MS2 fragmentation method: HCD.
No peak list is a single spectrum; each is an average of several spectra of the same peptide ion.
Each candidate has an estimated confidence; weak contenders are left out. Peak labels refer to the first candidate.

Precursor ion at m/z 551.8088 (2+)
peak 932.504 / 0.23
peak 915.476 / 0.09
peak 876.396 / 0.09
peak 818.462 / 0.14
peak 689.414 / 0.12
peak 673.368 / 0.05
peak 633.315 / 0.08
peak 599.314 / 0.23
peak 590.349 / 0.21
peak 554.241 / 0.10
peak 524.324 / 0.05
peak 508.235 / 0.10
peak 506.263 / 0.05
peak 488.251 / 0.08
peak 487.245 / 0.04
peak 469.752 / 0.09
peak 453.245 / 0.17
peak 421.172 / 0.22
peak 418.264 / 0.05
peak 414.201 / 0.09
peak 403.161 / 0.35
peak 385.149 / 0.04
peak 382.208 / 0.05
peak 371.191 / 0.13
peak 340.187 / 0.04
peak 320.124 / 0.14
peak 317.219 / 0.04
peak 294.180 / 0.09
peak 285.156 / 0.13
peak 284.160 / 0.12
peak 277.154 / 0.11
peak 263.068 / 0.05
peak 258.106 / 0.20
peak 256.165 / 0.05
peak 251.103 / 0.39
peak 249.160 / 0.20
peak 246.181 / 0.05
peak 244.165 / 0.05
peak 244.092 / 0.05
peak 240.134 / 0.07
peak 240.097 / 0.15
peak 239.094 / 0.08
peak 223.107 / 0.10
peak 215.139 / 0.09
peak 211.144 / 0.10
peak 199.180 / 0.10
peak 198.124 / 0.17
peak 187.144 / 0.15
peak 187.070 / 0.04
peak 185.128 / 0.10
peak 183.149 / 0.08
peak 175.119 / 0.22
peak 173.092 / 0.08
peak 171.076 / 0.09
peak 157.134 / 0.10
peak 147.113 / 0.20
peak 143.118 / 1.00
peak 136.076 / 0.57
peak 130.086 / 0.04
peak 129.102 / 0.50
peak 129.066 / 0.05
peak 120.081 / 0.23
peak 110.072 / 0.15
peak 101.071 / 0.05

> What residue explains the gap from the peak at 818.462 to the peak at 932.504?
Observed difference: 114.042. Matching residue: asparagine (N). Residue mass: 114.043.

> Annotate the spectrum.
147.113 [y1], 246.181 [y2], 317.219 [y3], 418.264 [y4], 590.349 [y6], 689.414 [y7], 818.462 [y8], 932.504 [y9], 285.156 [b2], 414.201 [b3], 129.102 [y1-H2O], 130.086 [y1-NH3], 915.476 [y9-NH3], 143.118 [a1]

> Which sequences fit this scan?
1. (+57.02)-INEVTATAVK | 99%